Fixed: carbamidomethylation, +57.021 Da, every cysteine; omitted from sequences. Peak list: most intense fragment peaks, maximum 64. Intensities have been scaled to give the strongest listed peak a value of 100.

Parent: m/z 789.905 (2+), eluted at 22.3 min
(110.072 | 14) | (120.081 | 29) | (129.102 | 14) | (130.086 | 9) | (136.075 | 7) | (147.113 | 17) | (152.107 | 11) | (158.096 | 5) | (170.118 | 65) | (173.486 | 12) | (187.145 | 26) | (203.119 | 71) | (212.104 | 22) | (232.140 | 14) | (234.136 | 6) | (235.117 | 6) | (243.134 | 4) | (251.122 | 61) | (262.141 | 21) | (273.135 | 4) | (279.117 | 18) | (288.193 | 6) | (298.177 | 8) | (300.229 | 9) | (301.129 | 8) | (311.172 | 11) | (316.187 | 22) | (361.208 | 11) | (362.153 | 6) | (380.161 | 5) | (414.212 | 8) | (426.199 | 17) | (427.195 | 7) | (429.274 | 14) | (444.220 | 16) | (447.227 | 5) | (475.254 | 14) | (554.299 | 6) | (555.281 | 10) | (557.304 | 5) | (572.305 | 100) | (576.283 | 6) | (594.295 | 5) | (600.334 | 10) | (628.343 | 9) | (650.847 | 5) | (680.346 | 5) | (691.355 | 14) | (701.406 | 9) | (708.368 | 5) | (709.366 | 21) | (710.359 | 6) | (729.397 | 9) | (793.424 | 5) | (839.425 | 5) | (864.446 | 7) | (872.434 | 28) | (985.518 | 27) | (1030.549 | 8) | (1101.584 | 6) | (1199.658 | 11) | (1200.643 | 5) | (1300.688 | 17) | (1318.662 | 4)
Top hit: FMTK(+86.04)IYHPNVDK 90%
Modified residues: hydroxyisobutyrylation on K4
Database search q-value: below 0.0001
Source protein: Ubiquitin-conjugating enzyme E2 N (Ube2n, P61089)
Position in protein: 71-82
Taxon: Mus musculus
Observed mass: 1577.795 Da
Residues the ladder does not order: F1-M2
Ions assigned:
110.072	Imm-H
120.081	Imm-F
129.102	y1-H2O+
130.086	y1-NH3+
136.075	Imm-Y
147.113	y1+
212.104	int. PN
235.117	int. HP
251.122	a2+
262.141	y2+
273.135	int. YH-CO
279.117	b2+
288.193	int. TK(+86.04)-CO
298.177	int. TK(+86.04)-H2O
301.129	int. YH
311.172	int. PNV
316.187	int. TK(+86.04)
361.208	y3+
362.153	b3-H2O+
380.161	b3+
414.212	int. IYH
426.199	int. PNVD
429.274	int. TK(+86.04)I
447.227	int. MTK(+86.04)
475.254	y4+
554.299	y5-H2O+
555.281	y5-NH3+
572.305	y5+
576.283	b4-H2O+
594.295	b4+
600.334	y9++
628.343	int. K(+86.04)IYH
650.847	y10++
691.355	y6-H2O+
709.366	y6+
872.434	y7+
985.518	y8+
1199.658	y9+
1300.688	y10+

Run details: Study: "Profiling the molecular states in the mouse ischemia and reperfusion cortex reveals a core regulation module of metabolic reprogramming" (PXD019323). Sample organism: Mus musculus. Peptides were produced with trypsin as the protease. Instrument: Q Exactive Plus, HCD.